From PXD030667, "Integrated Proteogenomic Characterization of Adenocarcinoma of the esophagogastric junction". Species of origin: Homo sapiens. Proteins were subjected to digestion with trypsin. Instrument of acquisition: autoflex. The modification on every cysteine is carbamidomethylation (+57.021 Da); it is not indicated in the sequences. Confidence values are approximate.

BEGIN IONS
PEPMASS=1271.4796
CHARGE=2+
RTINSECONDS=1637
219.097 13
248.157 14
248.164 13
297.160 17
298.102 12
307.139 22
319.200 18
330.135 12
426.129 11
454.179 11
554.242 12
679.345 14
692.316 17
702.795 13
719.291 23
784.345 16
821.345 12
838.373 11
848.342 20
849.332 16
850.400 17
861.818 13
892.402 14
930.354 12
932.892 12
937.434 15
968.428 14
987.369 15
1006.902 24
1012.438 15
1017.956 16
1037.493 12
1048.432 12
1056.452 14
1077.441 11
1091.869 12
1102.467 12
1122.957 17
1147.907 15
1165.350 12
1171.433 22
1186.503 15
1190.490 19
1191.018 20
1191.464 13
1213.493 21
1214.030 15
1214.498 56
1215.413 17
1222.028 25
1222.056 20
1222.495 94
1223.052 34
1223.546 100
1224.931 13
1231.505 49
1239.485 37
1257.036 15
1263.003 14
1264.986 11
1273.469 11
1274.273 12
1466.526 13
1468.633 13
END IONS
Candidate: AELEEM[+15.9949]EEVHPS[+79.9663]DEEEEDATK
Estimated confidence: strong
Alternatives: none found
Modified residues: oxidation on M6 and phosphorylation on S12
Molecular formula: C99H153N24O50PS
Error: -7.0 ppm
Share of listed intensity explained: 32%
Bond coverage: 9 of 20
Protein: Microtubule-associated protein 1A (MAP1A, P78559)
Residues: 656-676
Organism: Homo sapiens
Ion assignments:
- y2, 248.164
- y3, 319.200
- y6, 692.316
- y7, 821.345
- y12, 1466.526
- y19²⁺, 1171.433
- b6, 719.291
- b7, 848.342
- b10, 1213.493
- b19²⁺, 1147.907
- y10-NH3, 1215.413
- y11-H3PO4, 1231.505
- b5-H2O, 554.242
- b9-CH4SO, 1012.438
- precursor-H3PO4²⁺, 1222.495
- precursor-CH4SO²⁺, 1239.485